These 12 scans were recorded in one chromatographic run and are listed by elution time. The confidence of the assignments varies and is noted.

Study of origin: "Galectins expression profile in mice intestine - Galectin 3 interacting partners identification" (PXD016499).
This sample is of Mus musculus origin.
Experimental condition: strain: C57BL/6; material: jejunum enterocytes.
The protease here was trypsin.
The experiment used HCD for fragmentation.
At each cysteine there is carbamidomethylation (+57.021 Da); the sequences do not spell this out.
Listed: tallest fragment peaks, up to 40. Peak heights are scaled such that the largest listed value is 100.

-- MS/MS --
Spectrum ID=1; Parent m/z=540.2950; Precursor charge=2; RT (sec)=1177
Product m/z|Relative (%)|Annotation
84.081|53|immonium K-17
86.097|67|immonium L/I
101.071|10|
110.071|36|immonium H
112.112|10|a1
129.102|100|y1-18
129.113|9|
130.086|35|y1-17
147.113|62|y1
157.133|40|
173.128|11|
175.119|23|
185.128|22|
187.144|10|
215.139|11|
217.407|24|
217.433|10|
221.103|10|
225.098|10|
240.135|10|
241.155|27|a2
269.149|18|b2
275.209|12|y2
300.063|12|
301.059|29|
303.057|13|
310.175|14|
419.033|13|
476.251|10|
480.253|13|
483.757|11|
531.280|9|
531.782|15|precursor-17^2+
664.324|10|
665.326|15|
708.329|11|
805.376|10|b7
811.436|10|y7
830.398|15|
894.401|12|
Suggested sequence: [Delta:H(2)C(2)]-IENHEGVKK (very low)

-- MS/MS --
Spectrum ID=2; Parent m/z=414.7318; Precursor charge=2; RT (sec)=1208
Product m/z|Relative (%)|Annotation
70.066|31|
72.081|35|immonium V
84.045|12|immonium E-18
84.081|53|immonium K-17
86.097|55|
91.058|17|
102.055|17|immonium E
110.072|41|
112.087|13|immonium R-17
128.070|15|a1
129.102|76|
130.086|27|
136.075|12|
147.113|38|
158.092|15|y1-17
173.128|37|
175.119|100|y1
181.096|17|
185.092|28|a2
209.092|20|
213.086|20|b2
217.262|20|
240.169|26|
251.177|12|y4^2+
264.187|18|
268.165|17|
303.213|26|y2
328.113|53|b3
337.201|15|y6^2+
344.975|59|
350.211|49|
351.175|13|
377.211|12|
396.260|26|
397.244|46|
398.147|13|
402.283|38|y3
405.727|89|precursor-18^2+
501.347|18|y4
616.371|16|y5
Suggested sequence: [Delta:H(2)C(2)]-EGDVVKR (high)
Modified residues: an acetaldehyde adduct on the N-terminus
Monoisotopic mass: 827.4501 Da
Precursor error: -1.3 ppm
Matched intensity: 46%
From protein: ATP synthase F(1) complex subunit alpha, mitochondrial (Atp5f1a, Q03265)
Residues: 127-133

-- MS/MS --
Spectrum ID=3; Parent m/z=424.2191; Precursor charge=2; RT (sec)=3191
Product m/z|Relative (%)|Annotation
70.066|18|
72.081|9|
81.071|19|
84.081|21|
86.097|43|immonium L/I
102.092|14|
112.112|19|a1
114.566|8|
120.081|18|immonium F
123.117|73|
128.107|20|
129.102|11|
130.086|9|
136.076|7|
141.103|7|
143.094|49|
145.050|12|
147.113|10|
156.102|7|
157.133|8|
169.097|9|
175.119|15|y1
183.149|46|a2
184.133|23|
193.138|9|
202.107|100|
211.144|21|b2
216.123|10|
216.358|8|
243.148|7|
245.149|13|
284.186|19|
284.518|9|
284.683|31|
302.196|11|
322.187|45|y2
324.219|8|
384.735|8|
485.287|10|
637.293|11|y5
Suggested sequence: [Delta:H(2)C(2)]-LAAEDFR (very low)

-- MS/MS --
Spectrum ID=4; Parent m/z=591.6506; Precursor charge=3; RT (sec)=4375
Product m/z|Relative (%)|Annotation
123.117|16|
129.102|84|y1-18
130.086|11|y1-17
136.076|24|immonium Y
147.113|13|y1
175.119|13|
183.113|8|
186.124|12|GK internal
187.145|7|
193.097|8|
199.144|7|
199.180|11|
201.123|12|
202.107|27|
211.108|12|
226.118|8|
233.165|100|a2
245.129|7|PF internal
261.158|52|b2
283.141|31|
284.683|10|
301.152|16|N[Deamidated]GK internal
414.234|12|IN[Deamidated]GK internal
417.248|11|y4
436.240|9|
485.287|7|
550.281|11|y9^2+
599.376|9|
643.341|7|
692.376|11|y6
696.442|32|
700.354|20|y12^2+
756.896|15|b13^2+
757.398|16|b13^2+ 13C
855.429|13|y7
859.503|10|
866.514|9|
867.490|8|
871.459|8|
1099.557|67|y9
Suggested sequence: FLIN[Deamidated]GKPFYFQGVNK (high)
Modified residues: deamidation on N4
Monoisotopic mass: 1771.9297 Da
Precursor error: +0.1 ppm
Matched intensity: 65%
From protein: Beta-glucuronidase (Gusb, P12265)
Residues: 332-346

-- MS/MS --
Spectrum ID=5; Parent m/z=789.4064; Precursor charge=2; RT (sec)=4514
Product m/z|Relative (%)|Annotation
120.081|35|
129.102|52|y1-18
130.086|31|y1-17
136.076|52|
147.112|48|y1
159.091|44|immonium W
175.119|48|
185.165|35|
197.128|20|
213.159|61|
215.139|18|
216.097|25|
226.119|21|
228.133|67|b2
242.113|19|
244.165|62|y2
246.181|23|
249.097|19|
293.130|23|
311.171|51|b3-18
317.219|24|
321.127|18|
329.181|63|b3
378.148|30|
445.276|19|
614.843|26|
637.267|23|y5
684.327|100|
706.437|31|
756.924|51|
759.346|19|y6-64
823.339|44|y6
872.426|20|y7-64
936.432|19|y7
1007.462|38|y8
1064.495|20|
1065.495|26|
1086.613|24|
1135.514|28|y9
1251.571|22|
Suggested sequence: INTLQAIWMM[Oxidation]DPK isolated at M+1 (low); INTLQAIWM[Oxidation]MDPK isolated at M+1 (very low)
From protein: Heat shock protein 75 kDa, mitochondrial (Trap1, Q9CQN1)
Residues: 294-306

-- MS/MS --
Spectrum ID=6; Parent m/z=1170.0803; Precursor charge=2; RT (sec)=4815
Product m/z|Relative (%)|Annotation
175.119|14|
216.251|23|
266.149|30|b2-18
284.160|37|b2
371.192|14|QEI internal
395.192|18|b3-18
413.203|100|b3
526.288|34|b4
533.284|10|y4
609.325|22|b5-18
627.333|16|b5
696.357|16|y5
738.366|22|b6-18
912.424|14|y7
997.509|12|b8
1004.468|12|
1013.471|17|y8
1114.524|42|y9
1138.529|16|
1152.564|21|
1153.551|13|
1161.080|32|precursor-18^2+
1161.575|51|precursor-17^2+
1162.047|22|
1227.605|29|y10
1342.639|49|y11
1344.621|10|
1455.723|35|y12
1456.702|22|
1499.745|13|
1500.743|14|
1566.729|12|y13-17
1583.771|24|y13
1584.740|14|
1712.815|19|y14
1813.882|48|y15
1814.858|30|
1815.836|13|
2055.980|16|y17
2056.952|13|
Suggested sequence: [Acetyl]-IQEITEQLDITTSEYEKEK (moderate)

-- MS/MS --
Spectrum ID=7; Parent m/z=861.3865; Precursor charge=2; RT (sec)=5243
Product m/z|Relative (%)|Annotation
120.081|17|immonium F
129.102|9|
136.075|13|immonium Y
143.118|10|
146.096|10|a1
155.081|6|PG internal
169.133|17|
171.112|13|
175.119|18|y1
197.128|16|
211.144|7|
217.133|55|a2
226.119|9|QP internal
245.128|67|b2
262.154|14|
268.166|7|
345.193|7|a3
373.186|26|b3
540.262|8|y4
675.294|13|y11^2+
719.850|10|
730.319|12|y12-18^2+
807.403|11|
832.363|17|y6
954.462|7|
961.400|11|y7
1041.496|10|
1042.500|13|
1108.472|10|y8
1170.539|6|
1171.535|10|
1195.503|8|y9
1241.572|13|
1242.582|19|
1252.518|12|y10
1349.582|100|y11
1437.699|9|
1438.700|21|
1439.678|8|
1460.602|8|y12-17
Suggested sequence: [Delta:H(2)C(2)]-FAQPGSFEYEYAMR (high)
Modified residues: an acetaldehyde adduct on the N-terminus
Monoisotopic mass: 1720.7555 Da
Precursor error: +1.7 ppm
Matched intensity: 65%
From protein: Non-POU domain-containing octamer-binding protein (Nono, Q99K48)
Residues: 259-272

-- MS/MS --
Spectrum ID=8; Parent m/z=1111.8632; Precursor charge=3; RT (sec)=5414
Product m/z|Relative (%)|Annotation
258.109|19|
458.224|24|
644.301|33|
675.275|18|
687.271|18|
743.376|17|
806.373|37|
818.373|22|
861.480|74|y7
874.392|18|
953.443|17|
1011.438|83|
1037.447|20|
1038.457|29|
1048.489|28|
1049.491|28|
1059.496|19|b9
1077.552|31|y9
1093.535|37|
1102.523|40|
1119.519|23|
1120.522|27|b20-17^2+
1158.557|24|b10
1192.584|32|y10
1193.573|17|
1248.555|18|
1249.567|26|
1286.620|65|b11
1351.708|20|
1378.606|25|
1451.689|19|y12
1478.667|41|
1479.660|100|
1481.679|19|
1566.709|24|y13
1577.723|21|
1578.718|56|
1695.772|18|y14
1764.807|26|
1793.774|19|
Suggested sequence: TVCIYGHLDVQPAALEDGW[Oxidation]DSEPFTLVER (low)

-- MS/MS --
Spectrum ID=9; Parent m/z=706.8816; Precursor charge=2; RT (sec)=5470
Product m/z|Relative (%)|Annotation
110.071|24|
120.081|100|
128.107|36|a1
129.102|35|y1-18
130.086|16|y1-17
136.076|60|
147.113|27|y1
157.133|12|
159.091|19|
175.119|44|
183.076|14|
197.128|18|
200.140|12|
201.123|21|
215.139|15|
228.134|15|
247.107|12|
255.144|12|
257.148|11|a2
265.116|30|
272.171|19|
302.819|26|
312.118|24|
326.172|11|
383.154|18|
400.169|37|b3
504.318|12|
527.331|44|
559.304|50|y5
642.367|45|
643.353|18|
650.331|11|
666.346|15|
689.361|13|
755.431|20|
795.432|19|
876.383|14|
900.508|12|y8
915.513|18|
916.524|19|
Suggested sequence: [Acetyl]-IEDLELVPVESK (low)

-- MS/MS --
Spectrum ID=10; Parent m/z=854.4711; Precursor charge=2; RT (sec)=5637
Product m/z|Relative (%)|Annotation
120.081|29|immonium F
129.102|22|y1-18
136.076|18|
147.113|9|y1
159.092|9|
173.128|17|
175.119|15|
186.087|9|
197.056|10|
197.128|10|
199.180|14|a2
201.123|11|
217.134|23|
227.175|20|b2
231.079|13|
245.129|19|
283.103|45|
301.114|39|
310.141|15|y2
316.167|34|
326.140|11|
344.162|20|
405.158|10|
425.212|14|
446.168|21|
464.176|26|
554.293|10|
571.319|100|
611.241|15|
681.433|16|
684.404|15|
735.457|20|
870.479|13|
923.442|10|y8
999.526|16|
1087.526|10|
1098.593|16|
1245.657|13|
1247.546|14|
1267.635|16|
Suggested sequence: ILLANFLAQTEALM[Dioxidation]K (very low)

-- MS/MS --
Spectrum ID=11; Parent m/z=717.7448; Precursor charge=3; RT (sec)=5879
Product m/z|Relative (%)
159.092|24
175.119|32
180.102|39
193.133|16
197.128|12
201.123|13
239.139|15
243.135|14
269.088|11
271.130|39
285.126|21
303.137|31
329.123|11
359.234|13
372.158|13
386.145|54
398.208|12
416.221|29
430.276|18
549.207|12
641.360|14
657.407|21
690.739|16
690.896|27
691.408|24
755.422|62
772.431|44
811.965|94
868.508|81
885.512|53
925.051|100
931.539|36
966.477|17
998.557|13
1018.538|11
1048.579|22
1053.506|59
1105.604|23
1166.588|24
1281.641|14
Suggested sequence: no confident match

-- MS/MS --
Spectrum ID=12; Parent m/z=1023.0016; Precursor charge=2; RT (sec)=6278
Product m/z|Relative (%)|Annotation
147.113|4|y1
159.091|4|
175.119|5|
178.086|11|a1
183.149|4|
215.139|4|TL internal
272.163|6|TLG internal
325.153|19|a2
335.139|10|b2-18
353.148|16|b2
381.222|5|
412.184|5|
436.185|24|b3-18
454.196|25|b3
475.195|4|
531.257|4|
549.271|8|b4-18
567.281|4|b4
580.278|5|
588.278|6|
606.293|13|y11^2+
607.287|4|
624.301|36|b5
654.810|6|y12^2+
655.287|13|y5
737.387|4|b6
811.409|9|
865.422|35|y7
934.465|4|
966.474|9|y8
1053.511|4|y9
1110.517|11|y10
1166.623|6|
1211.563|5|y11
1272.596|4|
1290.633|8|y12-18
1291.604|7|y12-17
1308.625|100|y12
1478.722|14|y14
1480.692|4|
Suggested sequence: [Acetyl]-YFTLGLPTGSTPLGCYQK (high)
Modified residues: acetylation on the N-terminus
Monoisotopic mass: 2043.9976 Da
Precursor error: -4.4 ppm
Matched intensity: 84%
From protein: Glucosamine-6-phosphate deaminase 1 (Gnpda1, O88958)
Residues: 34-51